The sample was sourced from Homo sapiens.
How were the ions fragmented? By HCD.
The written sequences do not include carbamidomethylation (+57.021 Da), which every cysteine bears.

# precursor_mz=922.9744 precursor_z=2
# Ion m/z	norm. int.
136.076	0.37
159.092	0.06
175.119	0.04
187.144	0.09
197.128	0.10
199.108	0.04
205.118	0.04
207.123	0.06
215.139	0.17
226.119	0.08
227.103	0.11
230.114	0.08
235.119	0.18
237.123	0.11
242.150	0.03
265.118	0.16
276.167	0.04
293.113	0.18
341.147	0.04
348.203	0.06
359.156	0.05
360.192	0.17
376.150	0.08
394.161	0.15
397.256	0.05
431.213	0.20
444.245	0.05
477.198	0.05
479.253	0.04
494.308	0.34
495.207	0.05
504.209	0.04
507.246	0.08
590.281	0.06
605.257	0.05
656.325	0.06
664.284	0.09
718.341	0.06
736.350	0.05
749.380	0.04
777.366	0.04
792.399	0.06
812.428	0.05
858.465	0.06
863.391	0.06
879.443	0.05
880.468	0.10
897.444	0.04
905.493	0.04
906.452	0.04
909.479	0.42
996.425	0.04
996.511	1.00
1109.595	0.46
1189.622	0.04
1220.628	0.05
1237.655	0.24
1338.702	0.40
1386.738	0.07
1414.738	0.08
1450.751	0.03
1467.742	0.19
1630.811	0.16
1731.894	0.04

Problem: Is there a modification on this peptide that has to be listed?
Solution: Nope.

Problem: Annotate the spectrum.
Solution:
205.12: y2 +SV
431.21: y4 +PE
656.33: y6 +PQ
812.43: y7 +R
909.48: y8 +P
996.51: y9 +S
1109.60: y10 +I
1237.66: y11 +Q
1338.70: y12 +T
1467.74: y13 +E
1630.81: y14 +Y
215.14: b2 +IT
507.25: b4 +YE
736.35: b6 +TQ
1189.62: b10
1414.74: b12 +PQ
1220.63: y11-NH3
197.13: b2-H2O
360.19: b3-H2O
590.28: b5-H2O
718.34: b6-H2O
187.14: a2
479.25: a4
1386.74: a12
199.11: int(PE-CO)
226.12: int(PQ)
227.10: int(PE)
230.11: int(TQ)
237.12: int(TY-CO)
242.15: int(QI)
265.12: int(TY)
293.11: int(YE)
341.15: int(ETQ-H2O)
359.16: int(ETQ)
376.15: int(TYE-H2O)
394.16: int(TYE)
495.21: int(TYET)
136.08: Y immonium

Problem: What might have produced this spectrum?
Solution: ITYETQISPRPQPESV
Estimated confidence: 0.99
Other candidates: n/a

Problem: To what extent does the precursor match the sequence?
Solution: +1.4 ppm, based on a calculated m/z of 922.9731.

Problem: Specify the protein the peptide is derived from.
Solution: Inhibitor of nuclear factor kappa-B kinase subunit beta (IKBKB, O14920), residues 395 to 410.

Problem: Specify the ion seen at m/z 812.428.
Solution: The peak at m/z 812.428 is the ion y7, which here means the last 7 residues (RPQPESV), charge 1+.